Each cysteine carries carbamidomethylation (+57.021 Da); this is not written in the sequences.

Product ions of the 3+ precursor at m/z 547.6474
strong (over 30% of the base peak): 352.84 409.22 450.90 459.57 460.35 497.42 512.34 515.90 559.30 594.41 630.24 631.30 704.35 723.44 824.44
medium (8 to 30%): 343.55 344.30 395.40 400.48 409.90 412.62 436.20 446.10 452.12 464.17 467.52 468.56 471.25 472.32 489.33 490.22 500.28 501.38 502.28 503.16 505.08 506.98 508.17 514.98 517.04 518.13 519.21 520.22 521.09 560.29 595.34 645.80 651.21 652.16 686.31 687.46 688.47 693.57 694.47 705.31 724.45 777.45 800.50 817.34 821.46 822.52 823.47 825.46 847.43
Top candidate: THHLSQITEAALALK(+8.01)
Conf.: 99%
Close rivals: none
Modified residues: a heavy SILAC label on K15
Elemental formula: C66[13C]6H121N19[15N]2O22
Calculated mass: 1639.9137 Da
Precursor error: +4.1 ppm
Source protein: Dysferlin (DYSF, O75923)
Location: 745-759
Neutral mass: 1639.920 Da
Order not shown by the fragments: T1-L4, S5-Q6, A10-L12, A13-K15
Peak annotations: 594.41 y6, 723.44 y7, 824.44 y8, 489.33 b4, 704.35 b6, 352.84 b6++, 817.34 b7, 409.22 b7++, 459.57 b8++, 652.16 b12++, 471.25 b4-H2O, 686.31 b6-H2O, 705.31 b6 isotope, 724.45 y7 isotope, 825.46 y8 isotope

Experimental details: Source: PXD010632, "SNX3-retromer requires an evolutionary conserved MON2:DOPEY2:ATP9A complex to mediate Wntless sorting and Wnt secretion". Sample from Homo sapiens. Sample conditions: strain: RPE-1; material: cell lysate; extract: GFP nanotrap immunoprecipitation; silac channels: GFP (light), GFP-SNX3 (medium), GFP-SNX12 (heavy). Cleaved with trypsin. Spectra were acquired by CID fragmentation; the instrument was LTQ Orbitrap Velos. Fragments were measured at unit resolution, so match them within 0.5 m/z.